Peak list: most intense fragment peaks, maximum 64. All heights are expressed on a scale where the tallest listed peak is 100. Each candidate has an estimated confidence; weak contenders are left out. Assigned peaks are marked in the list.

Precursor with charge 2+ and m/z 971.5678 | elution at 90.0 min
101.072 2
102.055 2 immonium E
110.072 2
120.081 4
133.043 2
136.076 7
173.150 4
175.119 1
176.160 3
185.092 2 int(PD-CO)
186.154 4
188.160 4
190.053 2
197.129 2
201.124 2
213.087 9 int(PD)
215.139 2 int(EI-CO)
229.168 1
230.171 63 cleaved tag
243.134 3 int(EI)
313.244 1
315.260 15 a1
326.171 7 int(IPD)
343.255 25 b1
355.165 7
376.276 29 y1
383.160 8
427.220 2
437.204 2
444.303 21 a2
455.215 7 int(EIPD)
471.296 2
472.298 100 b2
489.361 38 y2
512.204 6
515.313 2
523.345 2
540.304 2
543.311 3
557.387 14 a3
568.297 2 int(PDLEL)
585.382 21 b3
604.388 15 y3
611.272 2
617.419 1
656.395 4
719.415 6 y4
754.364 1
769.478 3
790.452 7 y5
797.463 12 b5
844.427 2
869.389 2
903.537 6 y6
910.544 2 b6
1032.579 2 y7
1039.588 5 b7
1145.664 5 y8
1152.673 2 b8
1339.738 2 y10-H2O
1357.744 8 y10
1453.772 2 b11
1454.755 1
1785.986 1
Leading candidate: (tmt)-LEIPDLELADDLK(tmt)
Match confidence: 99%
Modifications: a TMT 6/10/11-plex tag on the N-terminus and a TMT 6/10/11-plex tag on K13 | Monoisotopic mass: 1941.1076 Da | Source protein: Titin (Ttn, A2ASS6) | Species: Mus musculus | Observed mass: 1941.121 Da | Order not fixed by the main ion series: P4-D5

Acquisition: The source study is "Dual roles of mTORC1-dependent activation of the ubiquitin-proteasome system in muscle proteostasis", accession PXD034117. Organism: Mus musculus. Sample details: material: skeletal muscle. The protein sample was treated with trypsin for digestion. Acquired on Q Exactive HF.